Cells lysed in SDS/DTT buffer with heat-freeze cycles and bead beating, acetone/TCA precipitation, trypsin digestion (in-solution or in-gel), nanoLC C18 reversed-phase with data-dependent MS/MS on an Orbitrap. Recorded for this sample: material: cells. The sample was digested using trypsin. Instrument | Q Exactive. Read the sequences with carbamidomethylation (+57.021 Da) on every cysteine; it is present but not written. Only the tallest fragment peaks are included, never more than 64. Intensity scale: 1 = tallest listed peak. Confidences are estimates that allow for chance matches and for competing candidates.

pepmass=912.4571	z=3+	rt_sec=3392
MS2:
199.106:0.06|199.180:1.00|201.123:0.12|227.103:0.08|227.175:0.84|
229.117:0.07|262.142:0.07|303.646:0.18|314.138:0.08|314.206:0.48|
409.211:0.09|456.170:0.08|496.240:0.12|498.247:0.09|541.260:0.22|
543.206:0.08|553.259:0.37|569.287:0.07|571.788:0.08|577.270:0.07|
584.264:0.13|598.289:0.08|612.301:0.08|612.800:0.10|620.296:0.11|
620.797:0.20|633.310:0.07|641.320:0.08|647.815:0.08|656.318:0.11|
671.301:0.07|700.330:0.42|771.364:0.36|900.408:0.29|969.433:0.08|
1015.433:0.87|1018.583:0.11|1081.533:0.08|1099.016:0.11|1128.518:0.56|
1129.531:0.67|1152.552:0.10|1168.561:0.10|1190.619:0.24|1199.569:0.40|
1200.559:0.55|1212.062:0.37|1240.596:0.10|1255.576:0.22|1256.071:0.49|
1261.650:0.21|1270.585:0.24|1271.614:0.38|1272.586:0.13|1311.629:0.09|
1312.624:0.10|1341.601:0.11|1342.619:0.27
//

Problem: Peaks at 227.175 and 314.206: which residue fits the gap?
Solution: The match is serine (S): gap 87.031, residue mass 87.032.

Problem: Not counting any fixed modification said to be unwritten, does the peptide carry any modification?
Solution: No.

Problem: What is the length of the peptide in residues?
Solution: It contains 27 residues.

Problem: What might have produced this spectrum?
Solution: ILSPEGGDKPTGELAAAIDEAFGSFDK
Confidence: 0.99
Also possible: none

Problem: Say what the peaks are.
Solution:
| m/z | ion |
|---|---|
| 199.11 | int PT |
| 199.18 | a2+ |
| 201.12 | int LS |
| 227.10 | int PE |
| 227.18 | b2+ |
| 229.12 | int ID |
| 262.14 | y2+ |
| 314.21 | b3+ |
| 409.21 | y3+ |
| 456.17 | int PEGGD |
| 496.24 | y4+ |
| 553.26 | y5+ |
| 584.26 | int PEGGDK |
| 641.32 | b13++ |
| 700.33 | y6+ |
| 771.36 | y7+ |
| 900.41 | y8+ |
| 1015.43 | y9+ |
| 1128.52 | y10+ |
| 1129.53 | y10+ M+1 |
| 1199.57 | y11+ |
| 1270.59 | y12+ |
| 1311.63 | y26++ |

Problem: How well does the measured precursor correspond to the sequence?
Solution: A theoretical m/z of 912.4519 puts the error at +5.7 ppm.

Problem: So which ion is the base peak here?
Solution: Ion a2+ is the peak at m/z 199.180: the first 2 residues (IL), charge 1+, minus CO.

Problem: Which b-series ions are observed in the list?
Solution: b2, b3 and b13.

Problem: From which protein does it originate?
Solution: Superoxide dismutase (RAM_43515, A0A9R0P6M6), residues 82 to 108.